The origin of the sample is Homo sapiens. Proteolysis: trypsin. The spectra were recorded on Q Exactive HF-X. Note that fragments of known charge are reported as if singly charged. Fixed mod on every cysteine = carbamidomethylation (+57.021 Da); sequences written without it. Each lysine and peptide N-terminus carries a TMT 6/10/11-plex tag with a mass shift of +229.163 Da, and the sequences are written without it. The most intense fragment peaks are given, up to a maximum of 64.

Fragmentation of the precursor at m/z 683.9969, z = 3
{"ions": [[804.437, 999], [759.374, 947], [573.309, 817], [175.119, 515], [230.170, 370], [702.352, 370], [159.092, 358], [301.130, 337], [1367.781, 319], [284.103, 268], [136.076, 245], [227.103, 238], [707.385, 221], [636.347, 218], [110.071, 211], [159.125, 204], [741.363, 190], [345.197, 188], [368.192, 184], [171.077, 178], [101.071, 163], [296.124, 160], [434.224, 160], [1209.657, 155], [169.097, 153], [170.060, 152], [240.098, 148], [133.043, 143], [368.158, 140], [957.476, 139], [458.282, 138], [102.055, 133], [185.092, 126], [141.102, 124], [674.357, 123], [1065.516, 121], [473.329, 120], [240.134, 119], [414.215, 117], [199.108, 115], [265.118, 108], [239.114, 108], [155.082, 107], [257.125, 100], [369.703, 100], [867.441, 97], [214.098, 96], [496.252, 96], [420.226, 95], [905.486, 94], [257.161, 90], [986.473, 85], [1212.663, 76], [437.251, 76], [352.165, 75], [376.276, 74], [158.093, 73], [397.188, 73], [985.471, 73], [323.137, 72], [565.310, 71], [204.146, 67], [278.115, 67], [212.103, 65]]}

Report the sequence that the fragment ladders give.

The precursor sits at m/z 683.9969 with charge 3+, so the neutral mass is 2048.969 Da.

Stepping through the y ions from the C-terminus, beginning from water plus a proton (19.018):
y1 175.119: +156.101 = R
y3 437.251: +262.132 = perhaps V + Y (order unknown)
y4 565.310: +128.059 = Q
y5 636.347: +71.037 = A
y6 707.385: +71.038 = A
y7 804.437: +97.052 = P
y8 905.486: +101.049 = T
y9 1065.516: +160.030 = C(+57.02)
Gap from the last y ion to MH+: 984.46 = a gap (residues unknown)

Stepping through the b ions from the N-terminus, beginning from a proton (1.007):
b1 345.197: +344.190 = D with the terminal +229.16
b2 458.282: +113.085 = L/I
b3 573.309: +115.027 = D
b4 702.352: +129.043 = E
b5 759.374: +57.022 = G
b7 985.471: +226.097 = perhaps E + P (order unknown)

These steps get as far as DLDEG[gap 226.097]CTPAAQ[gap 262.132]R, leaving the gaps open. L is written for L/I.

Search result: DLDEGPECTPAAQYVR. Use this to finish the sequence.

The gap of 226.097 is PE, calculated 226.095.
The gap of 262.132 is YV, calculated 262.132.
The whole peptide comes to 2048.968 Da, against 2048.969 measured.

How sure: 0.99
Labelled peaks: imm(Q) 101.071, imm(E) 102.055, imm(C(cam)) 133.043, imm(Y) 136.076, int PA-CO 141.102, int GP 155.082, y1-NH3 158.093, int PA 169.097, y1 175.119, int TP 199.108, int PE 227.103, tag ion 230.170, int PAA 240.134, y2-NH3 257.161, b1 345.197, int PAAQ 368.192, y3-NH3 420.226, y3 437.251, b2 458.282, y4 565.310, b3 573.309, y5 636.347, a4 674.357, b4 702.352, y6 707.385, b5-H2O 741.363, b5 759.374, y7 804.437, y8 905.486, a7 957.476, b7 985.471, b7 isotope 986.473, y9 1065.516